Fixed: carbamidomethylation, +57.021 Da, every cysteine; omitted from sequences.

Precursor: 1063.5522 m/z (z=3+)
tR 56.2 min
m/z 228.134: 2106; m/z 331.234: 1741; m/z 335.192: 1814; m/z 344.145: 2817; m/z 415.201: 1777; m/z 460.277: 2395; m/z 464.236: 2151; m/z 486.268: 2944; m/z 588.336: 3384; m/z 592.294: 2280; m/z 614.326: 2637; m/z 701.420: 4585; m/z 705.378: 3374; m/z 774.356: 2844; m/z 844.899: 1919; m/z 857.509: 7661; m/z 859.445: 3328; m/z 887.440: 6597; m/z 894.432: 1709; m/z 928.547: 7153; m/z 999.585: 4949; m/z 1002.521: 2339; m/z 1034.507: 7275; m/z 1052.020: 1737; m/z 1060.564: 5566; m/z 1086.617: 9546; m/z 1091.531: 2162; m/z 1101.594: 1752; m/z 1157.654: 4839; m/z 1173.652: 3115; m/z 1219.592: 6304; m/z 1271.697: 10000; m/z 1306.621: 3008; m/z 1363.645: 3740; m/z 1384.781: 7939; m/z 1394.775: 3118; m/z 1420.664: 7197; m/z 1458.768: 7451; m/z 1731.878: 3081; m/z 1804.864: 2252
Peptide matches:
- SRLEGACIFGQSGGPTSVINASAAGVIQEALK: 0.99
Chemical formula: C136H226N40O46S; Monoisotopic mass: 3187.6296 Da; Mass error: +1.6 ppm; Intensity explained: 74%; Bonds covered: 21 of 31; Organism: Acetivibrio thermocellus; Measured neutral mass: 3187.635 Da
Assignments:
331.234,y3
460.277,y4
588.336,y5
701.420,y6
857.509,y8
928.547,y9
999.585,y10
1086.617,y11
1157.654,y12
1271.697,y13
1384.781,y14
486.268,b4
614.326,b6
774.356,b7
887.440,b8
1034.507,b9
1091.531,b10
1219.592,b11
1306.621,b12
1363.645,b13
1420.664,b14
1804.864,b18
1052.020,b21++
894.432,b18-NH3++
859.445,a8
228.134,internal IN

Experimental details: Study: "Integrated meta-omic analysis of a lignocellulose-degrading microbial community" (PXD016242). Recorded for this sample: organism: SEM1b microbial consortium (Ruminiclostridium thermocellum, Coprothermobacter proteolyticus, Methanothermobacter thermautotrophicus and others); material: cells from culture; medium: spruce cellulose medium; time: 23 h. The digesting enzyme was trypsin. The spectra come from Q Exactive, and fragmentation was by HCD.